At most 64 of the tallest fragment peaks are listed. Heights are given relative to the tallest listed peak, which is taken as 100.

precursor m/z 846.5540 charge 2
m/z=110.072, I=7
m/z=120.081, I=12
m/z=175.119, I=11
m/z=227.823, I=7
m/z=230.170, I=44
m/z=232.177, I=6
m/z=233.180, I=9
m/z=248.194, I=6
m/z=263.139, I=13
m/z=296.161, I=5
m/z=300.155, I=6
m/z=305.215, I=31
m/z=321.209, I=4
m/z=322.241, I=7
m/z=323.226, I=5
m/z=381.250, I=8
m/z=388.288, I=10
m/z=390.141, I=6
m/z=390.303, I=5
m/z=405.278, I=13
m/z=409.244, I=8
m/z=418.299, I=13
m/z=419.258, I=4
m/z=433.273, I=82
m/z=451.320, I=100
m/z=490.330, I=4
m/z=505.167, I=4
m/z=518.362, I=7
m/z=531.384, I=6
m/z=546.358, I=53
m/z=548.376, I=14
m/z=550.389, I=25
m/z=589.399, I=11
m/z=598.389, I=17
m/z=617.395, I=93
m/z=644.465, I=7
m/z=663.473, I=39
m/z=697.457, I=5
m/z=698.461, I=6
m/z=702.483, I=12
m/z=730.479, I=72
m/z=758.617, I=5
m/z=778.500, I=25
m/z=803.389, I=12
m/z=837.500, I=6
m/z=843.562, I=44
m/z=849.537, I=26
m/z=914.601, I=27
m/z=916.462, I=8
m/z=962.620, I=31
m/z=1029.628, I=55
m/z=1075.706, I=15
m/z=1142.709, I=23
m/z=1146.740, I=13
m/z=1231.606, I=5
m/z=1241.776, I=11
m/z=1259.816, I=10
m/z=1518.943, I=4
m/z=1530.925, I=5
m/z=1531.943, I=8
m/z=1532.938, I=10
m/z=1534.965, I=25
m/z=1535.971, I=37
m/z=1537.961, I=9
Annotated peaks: [(451.320, "y1 +K[TMTpro]"), (550.389, "y2 +V"), (663.473, "y3 +L"), (778.500, "y4 +D"), (849.537, "y5 +A"), (962.620, "y6 +L"), (1075.706, "y7 +I"), (1146.740, "y8 +A"), (1259.816, "y9 +L"), (433.273, "b1 +[TMTpro]-Q"), (546.358, "b2 +L"), (617.395, "b3 +A"), (730.479, "b4 +I"), (843.562, "b5 +L"), (914.601, "b6 +A"), (1029.628, "b7 +D"), (1142.709, "b8 +L"), (1241.776, "b9 +V"), (405.278, "a1"), (518.362, "a2"), (589.399, "a3"), (702.483, "a4"), (300.155, "int. LAD"), (305.215, "whole tag")]
Proposed peptides:
1. [TMTpro]-QLAILADLVK[TMTpro] (confidence 0.99)
Chemical formula: C66[13C]14H140N14[15N]4O20; Theoretical neutral mass: 1691.0842 Da; Explained intensity: 68%; Cleavages seen: 9 of 9; Protein: Ectonucleoside triphosphate diphosphohydrolase 7 (ENTPD7, Q9NQZ7); Species: Homo sapiens; Measured neutral mass: 1691.093 Da

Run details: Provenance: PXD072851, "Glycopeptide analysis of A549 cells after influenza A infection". Host proteins cross-linked to influenza A haemagglutinin were knocked down by siRNA in A549 cells, and the effect on the host proteome and on haemagglutinin glycosylation after infection was measured. Full proteome and glycopeptide-enriched samples were TMT-labelled, pooled and pre-fractionated before LC-MS/MS; these runs are full-proteome fractions of one TMT set. Sample details: organism: Homo sapiens; influenza A virus; strain: A549; material: cells; fraction: F14. Enzyme used for proteolysis: trypsin. Fragmentation used: HCD.